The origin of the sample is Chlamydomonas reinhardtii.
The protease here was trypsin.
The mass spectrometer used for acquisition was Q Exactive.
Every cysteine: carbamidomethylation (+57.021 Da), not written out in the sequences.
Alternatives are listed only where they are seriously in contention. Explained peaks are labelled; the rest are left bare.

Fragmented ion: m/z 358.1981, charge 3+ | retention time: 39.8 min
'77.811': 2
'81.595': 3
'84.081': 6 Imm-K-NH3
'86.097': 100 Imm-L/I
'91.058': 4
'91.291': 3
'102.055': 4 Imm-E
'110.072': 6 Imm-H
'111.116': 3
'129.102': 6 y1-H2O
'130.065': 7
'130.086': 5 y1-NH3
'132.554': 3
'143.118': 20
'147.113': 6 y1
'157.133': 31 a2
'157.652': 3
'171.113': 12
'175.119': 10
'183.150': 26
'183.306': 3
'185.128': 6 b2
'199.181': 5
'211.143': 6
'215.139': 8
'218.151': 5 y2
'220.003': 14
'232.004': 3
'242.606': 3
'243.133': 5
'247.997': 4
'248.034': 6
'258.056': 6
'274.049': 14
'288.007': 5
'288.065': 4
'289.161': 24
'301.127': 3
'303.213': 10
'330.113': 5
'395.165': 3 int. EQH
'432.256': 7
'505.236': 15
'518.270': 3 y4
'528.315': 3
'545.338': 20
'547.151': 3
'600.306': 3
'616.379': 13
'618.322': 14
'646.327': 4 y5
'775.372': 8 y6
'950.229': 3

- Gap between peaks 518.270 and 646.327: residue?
  Gap 128.057: glutamine (Q), residue mass 128.059.

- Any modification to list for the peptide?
  Negative.

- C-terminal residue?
  The residue is lysine (K).

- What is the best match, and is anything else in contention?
  ALIEQHYAK [high, 99%]

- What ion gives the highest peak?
  Identity of m/z 86.097: Imm-L/I - the immonium ion of leucine or isoleucine.

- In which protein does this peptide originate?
  Uncharacterized protein (CHLRE_16g650700v5, A0A2K3CST5), residues 632 to 640.

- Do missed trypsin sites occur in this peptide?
  It has none.

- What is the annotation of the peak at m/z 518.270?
  The peak at m/z 518.270 is assigned to y4, which represents the last 4 residues (HYAK), charge 1+.